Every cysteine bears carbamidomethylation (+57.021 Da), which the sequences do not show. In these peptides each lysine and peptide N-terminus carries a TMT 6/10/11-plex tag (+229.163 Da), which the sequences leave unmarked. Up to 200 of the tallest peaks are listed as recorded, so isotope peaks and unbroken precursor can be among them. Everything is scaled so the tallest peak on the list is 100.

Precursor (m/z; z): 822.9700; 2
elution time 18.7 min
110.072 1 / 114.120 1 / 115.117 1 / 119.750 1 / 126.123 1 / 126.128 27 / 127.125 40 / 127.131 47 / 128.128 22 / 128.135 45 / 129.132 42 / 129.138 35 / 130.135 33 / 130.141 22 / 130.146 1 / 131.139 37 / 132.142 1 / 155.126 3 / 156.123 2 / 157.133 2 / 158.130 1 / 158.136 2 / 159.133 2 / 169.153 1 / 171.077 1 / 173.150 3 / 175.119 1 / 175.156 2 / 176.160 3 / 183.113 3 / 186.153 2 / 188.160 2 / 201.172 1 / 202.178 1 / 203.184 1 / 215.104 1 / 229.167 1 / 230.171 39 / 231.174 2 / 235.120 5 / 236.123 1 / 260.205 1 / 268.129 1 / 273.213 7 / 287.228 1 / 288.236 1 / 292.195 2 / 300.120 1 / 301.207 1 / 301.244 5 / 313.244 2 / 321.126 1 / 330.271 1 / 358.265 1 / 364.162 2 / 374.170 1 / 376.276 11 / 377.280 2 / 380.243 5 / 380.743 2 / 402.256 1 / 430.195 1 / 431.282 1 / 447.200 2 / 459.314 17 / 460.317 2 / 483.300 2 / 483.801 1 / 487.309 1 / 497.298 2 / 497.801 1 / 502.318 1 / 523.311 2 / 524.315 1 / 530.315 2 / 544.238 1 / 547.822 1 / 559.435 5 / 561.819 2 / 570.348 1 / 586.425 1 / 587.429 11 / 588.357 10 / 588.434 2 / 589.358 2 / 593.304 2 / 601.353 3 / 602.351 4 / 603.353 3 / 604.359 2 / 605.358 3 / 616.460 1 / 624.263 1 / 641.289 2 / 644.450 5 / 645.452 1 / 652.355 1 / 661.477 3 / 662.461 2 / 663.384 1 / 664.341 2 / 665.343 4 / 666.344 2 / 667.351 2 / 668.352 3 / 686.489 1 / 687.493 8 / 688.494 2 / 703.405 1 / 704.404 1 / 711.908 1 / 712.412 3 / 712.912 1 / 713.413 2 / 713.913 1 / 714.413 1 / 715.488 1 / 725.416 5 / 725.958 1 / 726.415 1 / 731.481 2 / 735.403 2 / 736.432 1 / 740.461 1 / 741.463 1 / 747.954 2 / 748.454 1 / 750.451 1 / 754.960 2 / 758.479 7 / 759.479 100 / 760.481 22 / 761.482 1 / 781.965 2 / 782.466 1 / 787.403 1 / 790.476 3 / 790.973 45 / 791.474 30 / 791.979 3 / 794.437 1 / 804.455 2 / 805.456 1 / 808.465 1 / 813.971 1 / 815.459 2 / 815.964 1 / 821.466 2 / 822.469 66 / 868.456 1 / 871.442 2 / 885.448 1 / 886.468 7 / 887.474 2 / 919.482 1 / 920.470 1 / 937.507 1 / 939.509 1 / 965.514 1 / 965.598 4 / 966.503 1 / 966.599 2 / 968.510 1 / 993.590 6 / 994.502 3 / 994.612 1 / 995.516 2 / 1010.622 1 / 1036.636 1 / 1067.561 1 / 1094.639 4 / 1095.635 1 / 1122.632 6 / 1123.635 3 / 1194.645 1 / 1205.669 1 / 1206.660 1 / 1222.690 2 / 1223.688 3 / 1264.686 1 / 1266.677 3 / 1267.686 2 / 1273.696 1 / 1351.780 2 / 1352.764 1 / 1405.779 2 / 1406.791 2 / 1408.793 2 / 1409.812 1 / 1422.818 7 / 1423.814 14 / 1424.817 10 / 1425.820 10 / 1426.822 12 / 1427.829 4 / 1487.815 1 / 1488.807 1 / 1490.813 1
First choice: KGDPHEM(ox)K
Certainty: high, 90%
Modified residues: oxidation on M7; Formula: C63[13C]12H124N15[15N]3O20S; Calculated monoisotopic mass: 1643.9274 Da; Precursor error: -1.2 ppm; Share of listed intensity explained: 75%; Source protein: NADH dehydrogenase [ubiquinone] 1 alpha subcomplex subunit 10, mitochondrial (Ndufa10, Q99LC3); Protein positions: 221-228; Taxon: Mus musculus; Measured neutral mass: 1643.925 Da; Order taken from the database: P4-H5
Assignments:
ion	m/z
immonium H	110.07
reporter ion	126.12
reporter ion	126.13
reporter ion	127.13
reporter ion	127.13
reporter ion	128.13
reporter ion	128.14
reporter ion	129.13
reporter ion	129.14
reporter ion	130.14
reporter ion	130.14
reporter ion	130.15
reporter ion	131.14
reporter ion M+1	132.14
intact tag	230.17
intact tag M+1	231.17
y1-H2O+	358.27
int(PHE)	364.16
y1+	376.28
y1+ M+1	377.28
y2-CH4SO+	459.31
y2-CH4SO+ M+1	460.32
b5++	497.30
b5++ M+1	497.80
y2+	523.31
y2+ M+1	524.32
a1+	559.44
b6++	561.82
b1+	587.43
y3-CH4SO+	588.36
b1+ M+1	588.43
y3-CH4SO+ M+1	589.36
a2+	616.46
b2+	644.45
b2+ M+1	645.45
y3+	652.36
y4-CH4SO+	725.42
y4-CH4SO+ M+1	726.42
a3+	731.48
b3-H2O+	741.46
b3+	759.48
b3+ M+1	760.48
b3+ M+2	761.48
prec-CH4SO++	790.97
prec-CH4SO++ M+1	791.47
prec-CH4SO++ M+2	791.98
prec-H2O++	813.97
y5-CH4SO+	822.47
y5-H2O+	868.46
y5+	886.47
y5+ M+1	887.47
a5+	965.60
a5+ M+1	966.60
b5+	993.59
a6+	1094.64
a6+ M+1	1095.64
b6+	1122.63
b6+ M+1	1123.64
b7-CH4SO+	1205.67

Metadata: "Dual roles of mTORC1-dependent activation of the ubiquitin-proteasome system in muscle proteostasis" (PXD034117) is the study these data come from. The sample was prepared from Mus musculus. Recorded for this sample: material: skeletal muscle. Protease used: trypsin. Instrument | Q Exactive HF.